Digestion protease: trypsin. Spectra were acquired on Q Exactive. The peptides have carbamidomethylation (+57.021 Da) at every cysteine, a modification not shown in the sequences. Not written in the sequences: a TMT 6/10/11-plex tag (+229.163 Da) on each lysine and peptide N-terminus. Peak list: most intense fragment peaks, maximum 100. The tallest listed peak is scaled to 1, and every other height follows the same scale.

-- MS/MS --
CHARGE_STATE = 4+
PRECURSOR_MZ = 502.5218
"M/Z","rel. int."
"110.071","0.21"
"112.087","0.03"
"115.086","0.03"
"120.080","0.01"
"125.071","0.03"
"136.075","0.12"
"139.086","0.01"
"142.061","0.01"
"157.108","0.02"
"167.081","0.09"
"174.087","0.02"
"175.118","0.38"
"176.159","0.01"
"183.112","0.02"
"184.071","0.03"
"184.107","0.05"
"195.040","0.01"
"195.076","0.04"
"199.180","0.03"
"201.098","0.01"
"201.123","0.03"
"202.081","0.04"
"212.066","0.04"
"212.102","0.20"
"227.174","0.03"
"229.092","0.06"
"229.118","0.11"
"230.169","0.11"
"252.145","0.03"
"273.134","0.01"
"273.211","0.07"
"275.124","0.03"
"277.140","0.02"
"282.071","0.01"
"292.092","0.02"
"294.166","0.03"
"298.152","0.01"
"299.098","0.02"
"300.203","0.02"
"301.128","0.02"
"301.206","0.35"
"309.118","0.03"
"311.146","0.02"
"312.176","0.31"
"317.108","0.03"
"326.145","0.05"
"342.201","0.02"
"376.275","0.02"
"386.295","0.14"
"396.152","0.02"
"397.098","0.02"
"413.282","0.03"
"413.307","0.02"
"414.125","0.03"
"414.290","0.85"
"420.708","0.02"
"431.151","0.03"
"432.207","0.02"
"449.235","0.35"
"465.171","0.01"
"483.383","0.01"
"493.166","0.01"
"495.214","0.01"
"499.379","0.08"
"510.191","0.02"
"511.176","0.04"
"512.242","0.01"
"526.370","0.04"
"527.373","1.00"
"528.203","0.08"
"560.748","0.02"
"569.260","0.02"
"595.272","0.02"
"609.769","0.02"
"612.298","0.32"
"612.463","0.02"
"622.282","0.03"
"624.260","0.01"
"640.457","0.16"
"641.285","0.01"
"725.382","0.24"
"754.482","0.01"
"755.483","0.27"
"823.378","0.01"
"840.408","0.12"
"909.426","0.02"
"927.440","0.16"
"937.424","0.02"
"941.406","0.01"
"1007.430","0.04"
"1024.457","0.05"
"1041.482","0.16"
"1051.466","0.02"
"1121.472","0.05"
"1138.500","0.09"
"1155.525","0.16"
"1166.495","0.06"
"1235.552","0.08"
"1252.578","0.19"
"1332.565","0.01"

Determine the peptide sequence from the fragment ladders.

The precursor has m/z 502.5218 and charge 4+, which gives a neutral mass of 2006.058 Da.

The y series is read from the C-terminus and starts from water plus a proton (19.018):
y1 175.118: +156.100 = R
y2 312.176: +137.058 = H
y3 449.235: +137.059 = H
y4 612.298: +163.063 = Y
y5 725.382: +113.084 = L/I
y6 840.408: +115.026 = D
y7 927.440: +87.032 = S
y8 1041.482: +114.042 = N
y9 1155.525: +114.043 = N
y10 1252.578: +97.053 = P
MH+ - last y ion: 754.49 = residues not identified by this step

b ladder, starting at 1.007 for a proton, read from the N-terminus:
b1 301.206: +300.199 = A with the terminal +229.16
b2 414.290: +113.084 = L/I
b3 527.373: +113.083 = L/I
b4 640.457: +113.084 = L/I
b5 755.483: +115.026 = D

The spectrum matches AILLDPNNSDIYHHR, whose calculated mass is 2006.054 Da. Telling L from I takes more than these masses.

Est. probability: 99%
Peak annotations: 175.118 [y1 +R], 312.176 [y2 +H], 449.235 [y3 +H], 612.298 [y4 +Y], 725.382 [y5 +I], 840.408 [y6 +D], 420.708 [y6^2+], 927.440 [y7 +S], 1041.482 [y8 +N], 1155.525 [y9 +N], 1252.578 [y10 +P], 301.206 [b1 +A], 414.290 [b2 +I], 527.373 [b3 +L], 640.457 [b4 +L], 755.483 [b5 +D], 157.108 [y1-H2O], 294.166 [y2-H2O], 432.207 [y3-NH3], 595.272 [y4-NH3], 823.378 [y6-NH3], 909.426 [y7-H2O], 1024.457 [y8-NH3], 512.242 [y8-H2O^2+], 1138.500 [y9-NH3], 569.260 [y9-H2O^2+], 1235.552 [y10-NH3], 273.211 [a1], 386.295 [a2], 499.379 [a3], 612.463 [a4], 174.087 [int(NS-CO)], 184.071 [int(NS-H2O)], 184.107 [int(PN-CO)], 199.180 [int(IL-CO)], 201.098 [int(NN-CO)], 201.123 [int(LD-CO)], 202.081 [int(NS)], 212.102 [int(PN)], 227.174 [int(IL)], 229.092 [int(NN)], 229.118 [int(LD)], 273.134 [int(YH-CO)], 275.124 [int(HH)], 299.098 [int(NSD-H2O)], 301.128 [int(YH)], 317.108 [int(NSD)], 326.145 [int(PNN)], 342.201 [int(LLD)], 431.151 [int(NNSD)], 528.203 [int(PNNSD)], 641.285 [int(PNNSDI)], 110.071 [H immonium], 112.087 [R-NH3 immonium], 136.075 [Y immonium], 230.169 [cleaved tag]